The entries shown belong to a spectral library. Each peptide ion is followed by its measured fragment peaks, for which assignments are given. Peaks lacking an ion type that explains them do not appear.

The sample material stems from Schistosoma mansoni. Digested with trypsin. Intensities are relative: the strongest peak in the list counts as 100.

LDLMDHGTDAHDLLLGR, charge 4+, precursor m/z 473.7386
158.092 ... 5 <y1-NH3>, 171.112 ... 4 <int. LG>, 175.119 ... 22 <y1>, 181.108 ... 3 <int. AH-CO>, 195.088 ... 6 <int. HG>, 201.124 ... 57 <a2>
209.103 ... 8 <int. AH>, 215.114 ... 3 <y2-NH3>, 225.099 ... 4 <int. DH-CO>, 229.118 ... 23 <b2>, 232.141 ... 14 <y2>, 253.094 ... 23 <int. DH>
324.131 ... 5 <int. DAH>, 328.198 ... 5 <y3-NH3>, 345.225 ... 19 <y3>, 384.133 ... 4 <int. MDH>, 411.162 ... 5 <int. DHGT>, 458.309 ... 40 <y4>
571.392 ... 73 <y5>, 584.308 ... 4 <y11^2+>, 686.421 ... 100 <y6>, 823.479 ... 11 <y7>, 894.515 ... 7 <y8>, 1009.541 ... 4 <y9>
1110.589 ... 7 <y10>, 1167.607 ... 28 <y11>
Assignment confidence: 99%

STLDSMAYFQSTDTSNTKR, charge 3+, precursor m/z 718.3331
161.092 ... 24 <a2>, 171.076 ... 13 <b2-H2O>, 175.119 ... 18 <y1>, 187.144 ... 11 <int. TL-CO>, 189.087 ... 29 <b2>, 191.085 ... 4 <int. SM-CO>
201.123 ... 7 <int. LD-CO>, 203.067 ... 3 <int. DS>, 203.085 ... 2 <int. MA>, 207.113 ... 7 <int. AY-CO>, 215.139 ... 5 <int. TL>, 216.098 ... 2 <int. QS>
219.080 ... 9 <int. SM>, 229.118 ... 9 <int. LD>, 235.108 ... 9 <int. AY>, 272.106 ... 2 <int. SMA-H2O>, 276.134 ... 8 <int. FQ>, 283.144 ... 7 <int. YF-CO>
284.161 ... 14 <b3-H2O>, 290.117 ... 10 <int. SMA>, 298.140 ... 4 <int. LDS-H2O>, 303.214 ... 4 <y2>, 311.139 ... 4 <int. YF>, 316.096 ... 9 <int. DSM-H2O>
316.151 ... 7 <int. LDS>, 334.107 ... 10 <int. DSM>, 363.166 ... 2 <int. FQS>, 366.148 ... 6 <int. MAY>, 399.187 ... 2 <b4-H2O>, 404.262 ... 4 <y3>
405.143 ... 16 <int. DSMA>, 417.200 ... 2 <b4>, 439.197 ... 2 <int. YFQ>, 453.181 ... 1 <int. SMAY>, 486.222 ... 1 <b5-H2O>, 504.228 ... 1 <b5>
518.305 ... 4 <y4>, 605.337 ... 11 <y5>, 706.385 ... 45 <y6>, 759.859 ... 1 <y13^2+>, 804.377 ... 1 <y7-NH3>, 821.411 ... 25 <y7>
922.457 ... 36 <y8>, 991.474 ... 7 <y9-H2O>, 1009.491 ... 100 <y9>, 1119.536 ... 9 <y10-H2O>, 1120.527 ... 27 <y10-NH3>, 1137.549 ... 55 <y10>
1284.618 ... 84 <y11>, 1430.654 ... 2 <y12-NH3>, 1447.682 ... 35 <y12>, 1518.727 ... 10 <y13>
Assignment confidence: 99%